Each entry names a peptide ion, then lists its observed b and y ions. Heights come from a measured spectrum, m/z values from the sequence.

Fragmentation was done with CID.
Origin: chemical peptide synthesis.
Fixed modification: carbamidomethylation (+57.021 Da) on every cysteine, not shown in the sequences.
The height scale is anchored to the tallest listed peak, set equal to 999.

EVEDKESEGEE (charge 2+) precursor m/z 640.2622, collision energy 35
334.124	383	y(3)
358.161	170	b(3)
365.666	404	b(6)++
404.172	106	y(7)++
409.182	64	b(7)++
463.167	595	y(4)
473.188	64	b(4)
526.207	191	y(9)++
550.199	999	y(5)
566.736	829	b(10)++
575.741	595	y(10)++
601.283	744	b(5)
679.242	489	y(6)
730.325	42	b(6)
807.337	319	y(7)
922.364	701	y(8)
946.400	255	b(8)
1003.421	361	b(9)
1051.406	999	y(9)
1132.464	701	b(10)
1150.475	64	y(10)

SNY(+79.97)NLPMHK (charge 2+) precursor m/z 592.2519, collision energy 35
202.082	30	b(2)
284.172	40	y(2)
415.212	30	y(3)
445.112	100	b(3)
491.714	130	y(7)++
512.265	999	y(4)
519.199	50	b(8)++
548.736	90	y(8)++
559.155	110	b(4)
625.349	90	y(5)
672.239	490	b(5)
739.392	110	y(6)
769.292	20	b(6)
900.332	30	b(7)
982.422	100	y(7)
1037.391	130	b(8)

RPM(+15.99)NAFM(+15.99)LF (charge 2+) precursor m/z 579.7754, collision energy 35
166.086	20	y(1)
279.170	130	y(2)
367.176	10	b(6)++
426.206	40	y(3)
440.694	220	b(7)++
497.236	999	b(8)++
586.277	10	b(5)
733.345	50	b(6)
880.380	260	b(7)
993.464	90	b(8)

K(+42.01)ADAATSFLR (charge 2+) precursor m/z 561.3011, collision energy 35
175.119	40	y(1)
242.150	290	b(2)
288.203	50	y(2)
300.653	20	b(6)++
357.177	290	b(3)
383.216	20	y(7)++
428.214	200	b(4)
435.271	90	y(3)
474.245	10	b(9)++
476.248	20	y(9)++
499.251	170	b(5)
522.303	190	y(4)
600.299	70	b(6)
623.351	480	y(5)
687.331	30	b(7)
694.388	470	y(6)
765.425	310	y(7)
834.399	50	b(8)
880.452	999	y(8)
947.483	40	b(9)
951.489	90	y(9)

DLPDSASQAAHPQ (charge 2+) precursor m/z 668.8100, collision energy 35
244.129	30	y(2)
381.188	90	y(3)
452.225	40	y(4)
523.262	60	y(5)
528.230	10	b(5)
554.755	999	y(11)++
595.775	20	b(12)++
599.267	40	b(6)
611.297	20	y(12)++
651.321	60	y(6)
686.299	10	b(7)
738.353	100	y(7)
809.390	30	y(8)
814.358	30	b(8)
885.395	30	b(9)
896.422	30	y(9)
956.432	130	b(10)
1093.491	40	b(11)
1108.502	20	y(11)

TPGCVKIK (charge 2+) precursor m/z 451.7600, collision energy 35
147.113	100	y(1)
199.108	170	b(2)
244.184	20	y(4)++
256.129	30	b(3)
260.197	110	y(2)
322.165	80	b(6)++
324.199	20	y(5)++
352.710	410	y(6)++
378.707	50	b(7)++
388.292	120	y(3)
401.236	999	y(7)++
416.160	130	b(4)
487.360	110	y(4)
515.228	80	b(5)
643.323	200	b(6)
647.391	70	y(5)
704.412	400	y(6)
756.407	370	b(7)
801.465	50	y(7)

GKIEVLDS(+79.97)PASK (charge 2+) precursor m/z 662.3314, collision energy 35
186.124	30	b(2)
234.145	90	y(2)
299.208	200	b(3)
305.182	50	y(3)
342.634	80	y(6)++
399.176	90	y(7)++
402.235	989	y(4)
428.250	310	b(4)
461.718	40	b(8)++
510.244	60	b(9)++
513.231	30	y(9)++
527.319	789	b(5)
545.763	150	b(10)++
569.233	849	y(5)
569.773	300	y(10)++
589.279	50	b(11)++
633.821	939	y(11)++
640.403	999	b(6)
684.260	340	y(6)
755.430	819	b(7)
797.344	979	y(7)
896.412	669	y(8)
922.428	180	b(8)
1019.481	20	b(9)
1025.455	230	y(9)
1090.518	140	b(10)
1138.539	519	y(10)
1177.550	60	b(11)